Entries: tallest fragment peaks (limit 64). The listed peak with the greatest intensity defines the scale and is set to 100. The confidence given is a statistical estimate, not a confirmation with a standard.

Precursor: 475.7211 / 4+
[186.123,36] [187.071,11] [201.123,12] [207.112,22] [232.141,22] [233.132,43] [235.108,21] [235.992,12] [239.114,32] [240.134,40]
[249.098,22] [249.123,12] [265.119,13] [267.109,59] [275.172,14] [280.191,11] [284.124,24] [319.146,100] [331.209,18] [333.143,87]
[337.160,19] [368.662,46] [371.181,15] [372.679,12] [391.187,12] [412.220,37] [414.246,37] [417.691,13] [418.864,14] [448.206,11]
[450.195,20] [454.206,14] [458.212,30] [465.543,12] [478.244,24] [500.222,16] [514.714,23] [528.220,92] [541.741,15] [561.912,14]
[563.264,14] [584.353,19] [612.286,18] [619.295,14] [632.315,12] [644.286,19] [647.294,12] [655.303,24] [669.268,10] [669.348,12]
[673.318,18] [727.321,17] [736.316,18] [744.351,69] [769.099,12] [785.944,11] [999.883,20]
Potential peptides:
1. HEFGGHAYEKPGEGEGKA - 99%
Error: +0.3 ppm; Explained intensity: 50%; Bond coverage: 9 of 17; Protein's organism: Chlorobaculum tepidum; Measured neutral mass: 1898.855 Da
Interpreted peaks:
528.220	b_5
333.143	b_6++
744.351	y_8
267.109	b_2
368.662	b_7++
412.220	internal EKPG
186.123	internal GK
239.114	a_2
284.124	internal PGE
514.714	b_9++
249.098	b_2-H2O
207.112	internal AY-CO
235.108	internal AY
450.195	b_8++
736.316	b_7
727.321	y_8-NH3
500.222	a_5
275.172	y_3
372.679	y_8++
647.294	y_7
201.123	y_2-NH3
187.071	internal GE

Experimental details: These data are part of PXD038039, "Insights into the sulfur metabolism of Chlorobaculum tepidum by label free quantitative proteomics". Taxonomy: Chlorobaculum tepidum TLS. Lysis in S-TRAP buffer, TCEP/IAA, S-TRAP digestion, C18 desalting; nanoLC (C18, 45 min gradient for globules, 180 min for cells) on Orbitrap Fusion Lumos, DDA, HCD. Sample conditions: material: whole cell lysate; time: 20 hours post incubation. Digestion protease: trypsin. Fragmentation | HCD.